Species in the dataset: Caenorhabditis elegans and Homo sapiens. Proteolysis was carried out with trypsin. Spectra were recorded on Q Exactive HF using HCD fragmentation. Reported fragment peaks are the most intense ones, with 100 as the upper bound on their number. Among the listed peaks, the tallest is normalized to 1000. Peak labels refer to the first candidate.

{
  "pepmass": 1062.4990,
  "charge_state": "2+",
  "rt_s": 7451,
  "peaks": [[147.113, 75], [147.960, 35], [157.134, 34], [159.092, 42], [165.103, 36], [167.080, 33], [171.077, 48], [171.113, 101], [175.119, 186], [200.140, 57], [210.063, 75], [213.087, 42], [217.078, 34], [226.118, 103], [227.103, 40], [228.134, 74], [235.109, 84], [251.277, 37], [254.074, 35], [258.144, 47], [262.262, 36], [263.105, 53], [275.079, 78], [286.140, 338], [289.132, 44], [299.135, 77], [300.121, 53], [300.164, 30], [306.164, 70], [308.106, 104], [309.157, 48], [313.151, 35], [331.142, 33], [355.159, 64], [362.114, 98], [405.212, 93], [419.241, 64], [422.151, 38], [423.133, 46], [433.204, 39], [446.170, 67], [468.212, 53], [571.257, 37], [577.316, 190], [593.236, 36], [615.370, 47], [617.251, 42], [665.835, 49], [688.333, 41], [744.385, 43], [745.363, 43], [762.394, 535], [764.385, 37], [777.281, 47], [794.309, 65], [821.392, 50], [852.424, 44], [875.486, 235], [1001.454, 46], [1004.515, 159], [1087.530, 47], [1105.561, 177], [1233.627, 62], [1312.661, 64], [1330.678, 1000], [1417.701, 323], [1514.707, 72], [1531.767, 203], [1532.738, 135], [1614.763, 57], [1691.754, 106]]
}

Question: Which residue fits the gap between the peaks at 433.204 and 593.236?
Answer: The observed gap, 160.032, agrees with the residue mass of cysteine (C) with carbamidomethylation, 160.031.

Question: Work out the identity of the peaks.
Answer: y1 +R (175.12), y2 +M (306.16), y3 +I (419.24), y5 +GT (577.32), y7 +GQ (762.39), y8 +I (875.49), y9 +E (1004.52), y10 +T (1105.56), y11 +Q (1233.63), y12 +P (1330.68), y12 2+ (665.84), y13 +S (1417.70), y14 +N (1531.77), y15 +C(cam) (1691.75), b2 +GL (171.11), b3 +D (286.14), b4 +F (433.20), b5 +C(cam) (593.24), b7 +NS (794.31), y2-NH3 (289.13), y6-NH3 (688.33), y7-H2O (744.39), y7-NH3 (745.36), y12-H2O (1312.66), y14-NH3 (1514.71), b7-NH3 (777.28), a3 (258.14), a4 (405.21), internal PQ (226.12), internal C(cam)N (275.08), internal NSP (299.14), internal FC(cam) (308.11), internal SPQ (313.15), internal C(cam)NS (362.11), internal FC(cam)N (422.15), internal DFC(cam) (423.13)

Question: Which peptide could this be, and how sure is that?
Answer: GLDFC(cam)NSPQTEIGQGTIMR
Match probability: 0.99

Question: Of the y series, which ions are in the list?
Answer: y1, y2, y3, y5, y7, y8, y9, y10, y11, y12, y13, y14 and y15.